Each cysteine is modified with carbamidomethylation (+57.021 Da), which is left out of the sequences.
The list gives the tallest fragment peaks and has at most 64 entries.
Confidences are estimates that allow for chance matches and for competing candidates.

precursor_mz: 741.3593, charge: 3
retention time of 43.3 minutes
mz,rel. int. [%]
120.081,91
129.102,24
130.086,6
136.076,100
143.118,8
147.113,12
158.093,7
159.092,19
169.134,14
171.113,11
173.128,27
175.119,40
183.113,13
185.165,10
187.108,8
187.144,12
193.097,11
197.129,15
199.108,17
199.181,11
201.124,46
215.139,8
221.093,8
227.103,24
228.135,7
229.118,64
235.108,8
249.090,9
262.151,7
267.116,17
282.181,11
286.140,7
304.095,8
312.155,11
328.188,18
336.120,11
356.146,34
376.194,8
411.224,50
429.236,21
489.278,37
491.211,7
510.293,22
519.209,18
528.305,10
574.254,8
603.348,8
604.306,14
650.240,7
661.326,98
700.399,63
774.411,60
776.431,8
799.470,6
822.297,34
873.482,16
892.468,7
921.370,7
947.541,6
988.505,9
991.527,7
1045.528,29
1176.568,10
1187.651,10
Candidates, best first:
- VEVTVPEEYMGDVIGDLNSR [0.99]
Modified residues: none | Formula: C95H152N24O35S | Mass error: -0.5 ppm | Share of listed intensity explained: 62% | Backbone bonds with an ion: 15 of 19
What each peak is:
136.076 Y immonium
143.118 IG-CO internal
158.093 y(1)-NH3+
169.134 VP-CO internal
171.113 IG internal
175.119 y(1)+
197.129 VP internal
199.108 PE-CO internal
201.124 a(2)+
227.103 PE internal
228.135 LN internal
229.118 b(2)+
262.151 y(2)+
286.140 IGD internal
304.095 MGD internal
328.188 b(3)+
356.146 PEE internal
376.194 y(3)+
411.224 b(4)-H2O+
429.236 b(4)+
489.278 y(4)+
510.293 b(5)-H2O+
519.209 PEEY internal
528.305 b(5)+
604.306 y(5)+
661.326 y(6)+
774.411 y(7)+
873.482 y(8)+
988.505 y(9)+
1045.528 y(10)+
1176.568 y(11)+

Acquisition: Digestion: trypsin. Precursors were fragmented using HCD; instrument: Q Exactive HF.